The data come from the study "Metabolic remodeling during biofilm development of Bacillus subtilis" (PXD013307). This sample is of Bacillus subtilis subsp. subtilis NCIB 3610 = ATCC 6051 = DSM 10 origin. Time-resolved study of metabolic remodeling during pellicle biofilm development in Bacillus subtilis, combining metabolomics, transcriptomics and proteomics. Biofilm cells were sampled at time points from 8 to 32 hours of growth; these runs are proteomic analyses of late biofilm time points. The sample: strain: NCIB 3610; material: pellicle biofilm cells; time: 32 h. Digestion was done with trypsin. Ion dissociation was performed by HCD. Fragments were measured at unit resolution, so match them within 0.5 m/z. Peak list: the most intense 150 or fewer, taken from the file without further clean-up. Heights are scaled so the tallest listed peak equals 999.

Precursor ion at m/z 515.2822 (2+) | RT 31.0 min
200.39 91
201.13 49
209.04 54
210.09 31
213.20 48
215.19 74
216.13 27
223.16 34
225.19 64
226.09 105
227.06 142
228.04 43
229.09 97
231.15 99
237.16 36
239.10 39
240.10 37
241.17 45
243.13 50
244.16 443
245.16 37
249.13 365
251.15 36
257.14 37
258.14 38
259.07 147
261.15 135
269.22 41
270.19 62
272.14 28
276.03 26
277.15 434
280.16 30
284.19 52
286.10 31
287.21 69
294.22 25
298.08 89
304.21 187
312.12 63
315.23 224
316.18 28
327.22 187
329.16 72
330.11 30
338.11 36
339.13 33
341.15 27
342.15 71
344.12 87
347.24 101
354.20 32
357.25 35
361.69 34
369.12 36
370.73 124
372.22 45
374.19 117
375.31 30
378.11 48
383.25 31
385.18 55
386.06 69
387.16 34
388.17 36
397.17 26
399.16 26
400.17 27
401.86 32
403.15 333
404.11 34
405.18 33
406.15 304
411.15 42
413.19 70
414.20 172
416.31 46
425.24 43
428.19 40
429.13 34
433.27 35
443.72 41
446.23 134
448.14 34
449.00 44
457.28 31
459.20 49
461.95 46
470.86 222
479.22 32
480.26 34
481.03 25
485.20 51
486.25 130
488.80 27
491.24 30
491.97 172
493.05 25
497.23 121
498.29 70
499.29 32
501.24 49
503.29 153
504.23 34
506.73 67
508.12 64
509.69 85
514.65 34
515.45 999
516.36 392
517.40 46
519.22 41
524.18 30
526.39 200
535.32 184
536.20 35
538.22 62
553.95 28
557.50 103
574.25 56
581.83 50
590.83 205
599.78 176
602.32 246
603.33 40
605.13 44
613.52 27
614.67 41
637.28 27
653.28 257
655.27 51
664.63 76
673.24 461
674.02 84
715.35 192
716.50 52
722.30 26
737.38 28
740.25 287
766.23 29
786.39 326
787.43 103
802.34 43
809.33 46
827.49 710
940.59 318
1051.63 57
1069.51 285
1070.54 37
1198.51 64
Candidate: DQALVELNK - confident
PTMs: none
Formula: C44H76N12O16
Calculated mass: 1028.5502 Da
Error: -0.4 ppm
Matched intensity: 18%
Backbone bonds with an ion: 6 of 8
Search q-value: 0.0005
Protein: Nitric oxide synthase oxygenase (nos, O34453)
Location: 278-286
Stretches of unproven order: D1-Q2, N8-K9
Ion assignments:
226.09 b2-H2O
227.06 b2-NH3
244.16 b2
261.15 y2
287.21 a3
298.08 b3-NH3
315.23 b3
374.19 y3
375.31 y3 isotope
411.15 b4-NH3
428.19 b4
486.25 y4-NH3
503.29 y4
504.23 y4 isotope
602.32 y5
603.33 y5 isotope
715.35 y6
716.50 y6 isotope
786.39 y7
787.43 y7 isotope